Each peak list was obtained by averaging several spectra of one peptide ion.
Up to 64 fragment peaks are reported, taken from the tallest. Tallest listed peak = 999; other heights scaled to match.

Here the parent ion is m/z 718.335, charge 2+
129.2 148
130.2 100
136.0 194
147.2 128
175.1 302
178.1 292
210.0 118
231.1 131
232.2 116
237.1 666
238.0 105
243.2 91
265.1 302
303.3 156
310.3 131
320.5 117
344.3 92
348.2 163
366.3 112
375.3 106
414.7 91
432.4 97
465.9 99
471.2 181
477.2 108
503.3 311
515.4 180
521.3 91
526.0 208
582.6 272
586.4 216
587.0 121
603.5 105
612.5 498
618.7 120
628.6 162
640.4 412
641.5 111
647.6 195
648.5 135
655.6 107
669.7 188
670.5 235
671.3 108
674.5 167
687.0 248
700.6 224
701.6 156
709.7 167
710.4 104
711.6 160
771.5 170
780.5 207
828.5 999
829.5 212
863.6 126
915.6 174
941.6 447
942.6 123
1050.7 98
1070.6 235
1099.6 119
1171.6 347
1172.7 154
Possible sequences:
  TYTELGMHAEAGR | 99%
Modifications: none
Calculated mass: 1434.6562 Da
Backbone bonds with an ion: 11 of 12
Residues the ladder does not order: T1-Y2
Peak annotations:
| m/z | ion |
|---|---|
| 828.5 | y8 |
| 237.1 | a2 |
| 941.6 | y9 |
| 640.4 | y6 |
| 1171.6 | y11 |
| 503.3 | y5 |
| 175.1 | y1 |
| 265.1 | b2 |
| 1070.6 | y10 |
| 586.4 | y11^2 |
| 829.5 | y8+i |
| 771.5 | y7 |
| 709.7 | precursor-H2O^2 |
| 348.2 | b3-H2O |
| 303.3 | y3 |
| 1172.7 | y11+i |
| 942.6 | y9+i |
| 232.2 | y2 |
| 366.3 | b3 |
| 641.5 | y6+i |
| 477.2 | b4-H2O |
| 432.4 | y4 |

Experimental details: The analysed material came from Zea mays. The fragments were produced by HCD. Fragments were measured at unit resolution, so match them within 0.5 m/z.